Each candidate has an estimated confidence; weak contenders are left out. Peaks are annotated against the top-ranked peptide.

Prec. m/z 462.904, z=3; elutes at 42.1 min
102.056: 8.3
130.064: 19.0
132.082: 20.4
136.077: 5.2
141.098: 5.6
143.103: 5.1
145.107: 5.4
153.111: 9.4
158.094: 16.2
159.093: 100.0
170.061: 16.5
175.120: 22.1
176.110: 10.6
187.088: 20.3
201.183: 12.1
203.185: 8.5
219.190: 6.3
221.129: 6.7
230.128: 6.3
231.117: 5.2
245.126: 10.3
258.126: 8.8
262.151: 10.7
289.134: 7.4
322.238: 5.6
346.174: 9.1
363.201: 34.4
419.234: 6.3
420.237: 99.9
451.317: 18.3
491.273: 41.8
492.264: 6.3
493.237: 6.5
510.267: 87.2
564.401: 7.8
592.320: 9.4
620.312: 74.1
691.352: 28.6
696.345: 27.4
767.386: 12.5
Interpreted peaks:
- 175.120: y(1)
- 262.151: y(2)
- 363.201: y(3)
- 510.267: y(4)
- 696.345: y(5)
- 767.386: y(6)
- 420.237: b(1)
- 491.273: b(2)
- 620.312: b(3)
- 691.352: b(4)
- 158.094: y(1)-NH3
- 245.126: y(2)-NH3
- 346.174: y(3)-NH3
- 492.264: y(4)-H2O
- 493.237: y(4)-NH3
- 592.320: a(3)
- 102.056: immonium E
- 159.093: immonium W
Proposed sequence: [iTRAQ8plex]-DAEAWFTSR (99%)
PTMs: an iTRAQ 8-plex tag on the N-terminus
Calculated monoisotopic mass: 1385.6882 Da
Matched intensity: 74%
Neutral mass: 1385.690 Da
Order not fixed by the main ion series: none

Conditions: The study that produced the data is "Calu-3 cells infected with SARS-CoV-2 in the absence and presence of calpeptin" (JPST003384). The sample was obtained from Homo sapiens. Sample conditions: strain: Calu-3; material: cells. The sample was digested using trypsin. Spectrometer: TripleTOF 5600.